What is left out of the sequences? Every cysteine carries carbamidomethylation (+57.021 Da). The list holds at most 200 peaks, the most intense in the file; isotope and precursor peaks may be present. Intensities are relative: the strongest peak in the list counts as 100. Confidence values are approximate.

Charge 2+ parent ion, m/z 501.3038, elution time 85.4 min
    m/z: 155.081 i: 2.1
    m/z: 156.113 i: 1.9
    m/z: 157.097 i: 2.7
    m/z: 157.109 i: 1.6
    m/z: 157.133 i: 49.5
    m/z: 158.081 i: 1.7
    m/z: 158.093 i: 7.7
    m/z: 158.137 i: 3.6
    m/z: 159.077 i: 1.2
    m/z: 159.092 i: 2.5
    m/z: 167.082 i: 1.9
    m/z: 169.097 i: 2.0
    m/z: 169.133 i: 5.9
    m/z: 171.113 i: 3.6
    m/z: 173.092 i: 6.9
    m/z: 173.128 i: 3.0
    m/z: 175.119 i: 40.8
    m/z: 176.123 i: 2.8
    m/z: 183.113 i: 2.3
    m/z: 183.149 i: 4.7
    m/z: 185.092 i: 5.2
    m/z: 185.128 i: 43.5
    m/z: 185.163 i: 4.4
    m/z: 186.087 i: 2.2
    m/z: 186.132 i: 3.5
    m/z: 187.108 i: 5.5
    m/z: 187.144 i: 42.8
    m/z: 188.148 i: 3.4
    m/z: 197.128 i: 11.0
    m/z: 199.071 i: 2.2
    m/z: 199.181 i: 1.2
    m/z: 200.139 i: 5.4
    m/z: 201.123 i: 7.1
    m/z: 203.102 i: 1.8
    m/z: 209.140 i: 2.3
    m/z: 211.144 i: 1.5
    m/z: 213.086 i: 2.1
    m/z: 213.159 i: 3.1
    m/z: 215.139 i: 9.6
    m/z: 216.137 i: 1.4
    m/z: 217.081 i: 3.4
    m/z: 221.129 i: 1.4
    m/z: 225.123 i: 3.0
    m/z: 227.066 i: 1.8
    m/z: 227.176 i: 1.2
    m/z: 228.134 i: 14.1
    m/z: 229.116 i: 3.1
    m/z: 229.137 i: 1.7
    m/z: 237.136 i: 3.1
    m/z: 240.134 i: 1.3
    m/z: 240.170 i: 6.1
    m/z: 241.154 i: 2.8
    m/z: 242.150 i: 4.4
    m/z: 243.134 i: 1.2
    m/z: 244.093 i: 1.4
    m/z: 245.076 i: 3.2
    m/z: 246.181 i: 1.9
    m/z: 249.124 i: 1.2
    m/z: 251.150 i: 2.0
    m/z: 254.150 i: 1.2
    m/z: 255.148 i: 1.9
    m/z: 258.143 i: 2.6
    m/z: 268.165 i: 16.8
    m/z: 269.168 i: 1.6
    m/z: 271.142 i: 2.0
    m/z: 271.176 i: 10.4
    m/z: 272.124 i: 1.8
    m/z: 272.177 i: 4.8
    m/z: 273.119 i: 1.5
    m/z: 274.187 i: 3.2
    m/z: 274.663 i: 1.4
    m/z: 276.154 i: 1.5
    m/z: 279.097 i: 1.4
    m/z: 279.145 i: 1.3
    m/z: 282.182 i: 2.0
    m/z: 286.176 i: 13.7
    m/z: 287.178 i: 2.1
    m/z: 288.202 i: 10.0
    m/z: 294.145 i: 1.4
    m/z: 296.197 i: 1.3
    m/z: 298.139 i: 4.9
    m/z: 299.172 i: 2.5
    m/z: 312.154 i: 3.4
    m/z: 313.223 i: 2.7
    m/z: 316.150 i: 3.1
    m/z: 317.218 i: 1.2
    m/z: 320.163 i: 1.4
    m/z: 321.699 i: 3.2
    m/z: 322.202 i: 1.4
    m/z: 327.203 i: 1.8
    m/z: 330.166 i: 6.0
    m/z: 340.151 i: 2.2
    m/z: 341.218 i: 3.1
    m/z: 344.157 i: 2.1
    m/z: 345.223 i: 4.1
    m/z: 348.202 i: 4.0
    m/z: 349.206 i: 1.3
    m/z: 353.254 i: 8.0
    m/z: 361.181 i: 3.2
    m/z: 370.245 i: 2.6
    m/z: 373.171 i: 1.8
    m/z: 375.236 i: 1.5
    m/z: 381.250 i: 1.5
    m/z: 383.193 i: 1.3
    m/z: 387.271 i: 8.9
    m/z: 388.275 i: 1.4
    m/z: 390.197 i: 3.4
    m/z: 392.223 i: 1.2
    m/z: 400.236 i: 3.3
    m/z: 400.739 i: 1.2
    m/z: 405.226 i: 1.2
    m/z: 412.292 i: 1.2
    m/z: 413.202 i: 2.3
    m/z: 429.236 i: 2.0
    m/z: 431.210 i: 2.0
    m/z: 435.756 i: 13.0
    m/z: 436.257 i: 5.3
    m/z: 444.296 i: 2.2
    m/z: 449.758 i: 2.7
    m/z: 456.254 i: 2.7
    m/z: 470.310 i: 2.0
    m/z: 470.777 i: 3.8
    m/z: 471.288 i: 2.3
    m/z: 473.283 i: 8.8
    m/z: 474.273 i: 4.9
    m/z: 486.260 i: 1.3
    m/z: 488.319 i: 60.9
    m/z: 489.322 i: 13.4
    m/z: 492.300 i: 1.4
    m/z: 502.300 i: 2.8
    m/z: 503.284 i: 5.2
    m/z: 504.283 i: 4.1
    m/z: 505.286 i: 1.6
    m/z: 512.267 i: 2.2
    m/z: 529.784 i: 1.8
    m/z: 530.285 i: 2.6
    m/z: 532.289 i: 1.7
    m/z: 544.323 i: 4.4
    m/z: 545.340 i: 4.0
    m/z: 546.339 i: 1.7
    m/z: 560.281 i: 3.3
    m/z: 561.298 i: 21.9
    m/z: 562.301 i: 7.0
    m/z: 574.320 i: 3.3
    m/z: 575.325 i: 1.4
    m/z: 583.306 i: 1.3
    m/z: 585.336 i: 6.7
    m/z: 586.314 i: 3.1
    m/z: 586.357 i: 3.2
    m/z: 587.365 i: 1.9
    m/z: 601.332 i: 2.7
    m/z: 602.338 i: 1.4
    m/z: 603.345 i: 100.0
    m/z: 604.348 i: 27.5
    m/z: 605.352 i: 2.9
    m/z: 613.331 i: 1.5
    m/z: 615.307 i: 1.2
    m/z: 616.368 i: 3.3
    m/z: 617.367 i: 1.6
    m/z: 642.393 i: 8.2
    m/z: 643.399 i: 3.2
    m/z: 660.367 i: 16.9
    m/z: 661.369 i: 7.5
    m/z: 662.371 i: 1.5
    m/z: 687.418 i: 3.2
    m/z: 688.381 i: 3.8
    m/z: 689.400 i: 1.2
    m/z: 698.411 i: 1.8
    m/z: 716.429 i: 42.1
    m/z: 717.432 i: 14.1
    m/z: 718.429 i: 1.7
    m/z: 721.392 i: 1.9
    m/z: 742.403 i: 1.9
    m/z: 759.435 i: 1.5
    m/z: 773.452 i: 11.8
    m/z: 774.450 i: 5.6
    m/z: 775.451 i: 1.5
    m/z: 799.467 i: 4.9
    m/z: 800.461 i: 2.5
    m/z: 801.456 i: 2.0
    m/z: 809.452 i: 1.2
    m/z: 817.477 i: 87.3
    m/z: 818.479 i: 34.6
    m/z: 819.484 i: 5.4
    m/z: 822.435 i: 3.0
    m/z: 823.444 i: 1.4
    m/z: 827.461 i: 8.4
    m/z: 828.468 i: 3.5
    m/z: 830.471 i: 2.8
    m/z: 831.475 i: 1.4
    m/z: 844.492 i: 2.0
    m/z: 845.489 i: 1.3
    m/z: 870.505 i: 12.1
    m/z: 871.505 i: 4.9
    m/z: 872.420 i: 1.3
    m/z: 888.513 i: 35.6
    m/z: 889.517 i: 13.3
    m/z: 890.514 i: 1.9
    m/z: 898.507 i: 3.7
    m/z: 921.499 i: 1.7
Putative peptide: LATLDTVLR
Match confidence: firm
Modifications: none
Molecular formula: C44H80N12O14
Theoretical neutral mass: 1000.5917 Da
Matched intensity: 67%
Cleavages seen: 8 of 8
Protein: GumN family protein (SPO3145, Q5LNQ8)
Residues: 112-120
Protein's organism: Ruegeria pomeroyi
Measured neutral mass: 1000.593 Da
Order not fixed by the main ion series: none
Marked peaks: 155.081 = AT-H2O internal, 157.109 = y1-H2O+, 157.133 = a2+, 158.093 = y1-NH3+, 158.137 = a2+ M+1, 173.092 = AT internal, 173.128 = TV-CO internal, 175.119 = y1+, 176.123 = y1+ M+1, 183.113 = TV-H2O internal, 185.128 = b2+, 185.163 = VL-CO internal, 186.132 = b2+ M+1, 187.144 = TL-CO internal, 188.148 = TL-CO internal M+1, 197.128 = TL-H2O internal, 199.071 = DT-H2O internal, 201.123 = TV internal, 213.159 = VL internal, 215.139 = TL internal, 217.081 = DT internal, 229.116 = LD internal, 268.165 = b3-H2O+, 269.168 = b3-H2O+ M+1, 271.176 = y2-NH3+, 286.176 = b3+, 287.178 = b3+ M+1, 288.202 = y2+, 298.139 = DTV-H2O internal, 312.154 = TLD-H2O internal, 316.150 = DTV internal, 330.166 = TLD internal, 370.245 = y3-NH3+, 381.250 = b4-H2O+, 387.271 = y3+, 388.275 = y3+ M+1, 400.236 = y7-H2O++, 400.739 = y7-H2O++ M+1, 429.236 = LDTV internal, 431.210 = TLDT internal, 435.756 = y8-H2O++, 436.257 = y8-H2O++ M+1, 470.310 = y4-H2O+, 471.288 = y4-NH3+, 488.319 = y4+, 489.322 = y4+ M+1, 492.300 = p-H2O++, 585.336 = y5-H2O+, 586.314 = y5-NH3+, 603.345 = y5+, 604.348 = y5+ M+1, 605.352 = y5+ M+2, 716.429 = y6+, 717.432 = y6+ M+1, 718.429 = y6+ M+2, 799.467 = y7-H2O+, 817.477 = y7+, 818.479 = y7+ M+1, 819.484 = y7+ M+2, 870.505 = y8-H2O+, 871.505 = y8-H2O+ M+1, 888.513 = y8+, 889.517 = y8+ M+1, 890.514 = y8+ M+2

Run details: Species listed for the study: Alteromonas macleodii and Ruegeria pomeroyi DSS-3. Experimental condition: strain: DSS-3; material: cells; medium: acetate. Enzymatic digestion was performed using trypsin. Spectrometer: Orbitrap Fusion.